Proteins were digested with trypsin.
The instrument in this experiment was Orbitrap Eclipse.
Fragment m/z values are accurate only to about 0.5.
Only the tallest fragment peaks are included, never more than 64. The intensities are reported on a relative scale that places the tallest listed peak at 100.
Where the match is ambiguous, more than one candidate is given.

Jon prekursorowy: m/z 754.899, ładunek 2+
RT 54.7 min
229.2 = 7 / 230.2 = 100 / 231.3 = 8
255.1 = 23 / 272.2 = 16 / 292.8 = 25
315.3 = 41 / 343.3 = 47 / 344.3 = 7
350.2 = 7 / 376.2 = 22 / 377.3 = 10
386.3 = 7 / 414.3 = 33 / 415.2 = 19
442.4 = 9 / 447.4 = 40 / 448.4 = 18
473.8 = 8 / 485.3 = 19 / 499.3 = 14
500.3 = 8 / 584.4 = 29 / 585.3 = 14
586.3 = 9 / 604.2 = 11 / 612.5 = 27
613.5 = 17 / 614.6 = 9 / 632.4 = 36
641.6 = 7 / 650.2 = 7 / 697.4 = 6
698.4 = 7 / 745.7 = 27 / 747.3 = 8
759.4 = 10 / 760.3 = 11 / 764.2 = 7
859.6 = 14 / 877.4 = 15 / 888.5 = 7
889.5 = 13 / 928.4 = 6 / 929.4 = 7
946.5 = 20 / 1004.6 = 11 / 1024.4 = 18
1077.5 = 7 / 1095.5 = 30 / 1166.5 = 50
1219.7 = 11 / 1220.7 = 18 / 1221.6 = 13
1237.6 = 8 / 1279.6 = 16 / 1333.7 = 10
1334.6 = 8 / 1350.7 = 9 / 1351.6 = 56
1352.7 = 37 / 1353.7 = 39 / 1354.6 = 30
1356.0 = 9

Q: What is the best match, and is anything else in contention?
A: [+229.1629]-LAAFLNSMC[+57.0215]PR
Posterior probability: 0.99

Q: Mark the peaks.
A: {"1166.5": "y_10", "343.3": "b_1", "315.3": "a_1", "632.4": "b_4", "414.3": "b_2", "1095.5": "y_9", "255.1": "y_2-NH3", "946.5": "b_7", "485.3": "b_3", "1220.7": "b_9-NH3", "1024.4": "y_8", "272.2": "y_2", "877.4": "y_7", "859.6": "b_6", "1221.6": "b_9-NH3 13C", "1219.7": "b_9-H2O", "1237.6": "b_9", "747.3": "y_6-NH3", "650.2": "y_5", "764.2": "y_6", "386.3": "a_2", "928.4": "b_7-H2O"}

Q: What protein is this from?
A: Fatty-acid amide hydrolase 1 (Faah, O08914), residues 429 to 439.

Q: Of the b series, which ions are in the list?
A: b1, b2, b3, b4, b6, b7 and b9.

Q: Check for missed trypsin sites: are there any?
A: None.

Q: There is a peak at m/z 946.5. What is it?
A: The annotation at m/z 946.5 is b_7, which stands for the first 7 residues (LAAFLNS), charge 1+.